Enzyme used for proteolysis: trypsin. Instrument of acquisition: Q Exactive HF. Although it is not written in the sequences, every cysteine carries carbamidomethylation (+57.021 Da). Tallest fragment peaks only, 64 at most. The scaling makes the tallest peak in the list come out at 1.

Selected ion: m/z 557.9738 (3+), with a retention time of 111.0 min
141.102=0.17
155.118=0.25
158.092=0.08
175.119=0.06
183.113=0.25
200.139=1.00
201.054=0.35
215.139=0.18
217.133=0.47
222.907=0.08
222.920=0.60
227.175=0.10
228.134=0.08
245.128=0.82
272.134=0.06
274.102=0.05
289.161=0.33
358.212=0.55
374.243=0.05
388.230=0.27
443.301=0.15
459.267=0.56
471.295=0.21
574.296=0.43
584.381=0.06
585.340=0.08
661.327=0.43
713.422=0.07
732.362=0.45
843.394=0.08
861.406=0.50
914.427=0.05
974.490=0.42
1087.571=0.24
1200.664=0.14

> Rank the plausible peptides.
NIPFLLLEASDAVGGR (prob. 0.99)

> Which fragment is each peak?
y1-17 158.092
y1 175.119
a2 200.139
internal PF-28 217.133
internal LL 227.175
b2 228.134
internal PF 245.128
y3-17 272.134
internal ASD 274.102
y3 289.161
internal IPF 358.212
internal FLL 374.243
y4 388.230
y5 459.267
internal IPFL 471.295
y6 574.296
internal PFLLL 584.381
b5 585.340
y7 661.327
internal PFLLLE 713.422
y8 732.362
y9-18 843.394
y9 861.406
y10 974.490
y11 1087.571
y12 1200.664

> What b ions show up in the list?
b2 and b5.

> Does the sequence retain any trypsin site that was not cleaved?
None.